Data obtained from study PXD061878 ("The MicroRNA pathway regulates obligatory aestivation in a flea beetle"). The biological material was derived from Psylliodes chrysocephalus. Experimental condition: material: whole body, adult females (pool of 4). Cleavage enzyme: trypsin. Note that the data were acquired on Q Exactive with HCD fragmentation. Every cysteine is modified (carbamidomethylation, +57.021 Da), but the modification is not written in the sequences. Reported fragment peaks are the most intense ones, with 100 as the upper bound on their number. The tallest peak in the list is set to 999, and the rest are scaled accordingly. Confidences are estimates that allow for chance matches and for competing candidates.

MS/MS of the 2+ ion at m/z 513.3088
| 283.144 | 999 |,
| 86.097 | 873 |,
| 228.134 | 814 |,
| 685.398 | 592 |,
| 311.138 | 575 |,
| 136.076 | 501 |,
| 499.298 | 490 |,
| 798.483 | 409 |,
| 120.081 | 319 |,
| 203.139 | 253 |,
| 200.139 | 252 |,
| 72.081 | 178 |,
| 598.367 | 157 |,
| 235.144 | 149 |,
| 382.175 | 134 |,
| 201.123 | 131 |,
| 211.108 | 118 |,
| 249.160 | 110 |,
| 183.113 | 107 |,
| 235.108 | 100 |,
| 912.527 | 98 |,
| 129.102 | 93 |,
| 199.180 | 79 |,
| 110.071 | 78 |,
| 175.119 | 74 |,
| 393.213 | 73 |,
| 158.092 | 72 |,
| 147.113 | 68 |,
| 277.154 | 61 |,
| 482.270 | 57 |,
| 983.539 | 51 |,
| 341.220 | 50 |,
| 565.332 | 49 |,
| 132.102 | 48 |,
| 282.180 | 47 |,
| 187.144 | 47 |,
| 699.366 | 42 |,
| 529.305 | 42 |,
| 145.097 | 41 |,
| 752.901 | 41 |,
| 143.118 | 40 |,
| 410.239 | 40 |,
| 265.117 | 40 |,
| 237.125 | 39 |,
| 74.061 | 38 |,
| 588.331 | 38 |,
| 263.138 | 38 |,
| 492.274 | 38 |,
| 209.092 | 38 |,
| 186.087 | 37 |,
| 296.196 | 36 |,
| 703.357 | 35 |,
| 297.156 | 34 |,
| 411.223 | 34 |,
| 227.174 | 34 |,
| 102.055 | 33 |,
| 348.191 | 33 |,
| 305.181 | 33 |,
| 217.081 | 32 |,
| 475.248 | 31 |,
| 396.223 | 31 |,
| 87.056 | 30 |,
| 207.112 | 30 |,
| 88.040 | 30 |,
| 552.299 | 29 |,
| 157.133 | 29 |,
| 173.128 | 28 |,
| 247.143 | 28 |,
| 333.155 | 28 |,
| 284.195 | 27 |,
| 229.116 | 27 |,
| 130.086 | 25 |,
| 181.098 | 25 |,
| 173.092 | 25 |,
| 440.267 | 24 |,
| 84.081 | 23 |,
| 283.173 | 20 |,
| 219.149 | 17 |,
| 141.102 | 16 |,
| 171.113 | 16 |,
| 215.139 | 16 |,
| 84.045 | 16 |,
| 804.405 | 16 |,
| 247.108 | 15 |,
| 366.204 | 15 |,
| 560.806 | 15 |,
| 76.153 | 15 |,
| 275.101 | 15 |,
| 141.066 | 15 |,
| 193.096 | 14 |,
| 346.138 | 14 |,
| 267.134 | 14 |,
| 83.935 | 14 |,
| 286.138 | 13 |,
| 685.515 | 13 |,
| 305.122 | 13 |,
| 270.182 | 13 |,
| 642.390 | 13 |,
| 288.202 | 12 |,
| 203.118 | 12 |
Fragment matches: 72.081 [immonium V] | 86.097 [immonium L/I] | 87.056 [immonium N] | 158.092 [y1-NH3] | 173.128 [int. IS-CO] | 175.119 [y1] | 183.113 [int. IS-H2O] | 200.139 [a2] | 201.123 [int. IS] | 211.108 [b2-NH3] | 228.134 [b2] | 288.202 [y2] | 341.220 [b3] | 410.239 [b4-H2O] | 411.223 [b4-NH3] | 482.270 [y4-NH3] | 499.298 [y4] | 598.367 [y5] | 685.398 [y6] | 798.483 [y7] | 912.527 [y8]
Likeliest peptide: INISVPNLR
Reliability: almost certain, 99%
Competing matches: none
Mods: none | Intensity explained: 46% | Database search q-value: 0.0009 | Source protein: RRM domain-containing protein (PSYICH_LOCUS1090, A0A9P0G2U8) | Protein positions: 240-248 | Taxon: Psylliodes chrysocephalus | Neutral mass: 1024.603 Da | Order not shown by the fragments: P6-N7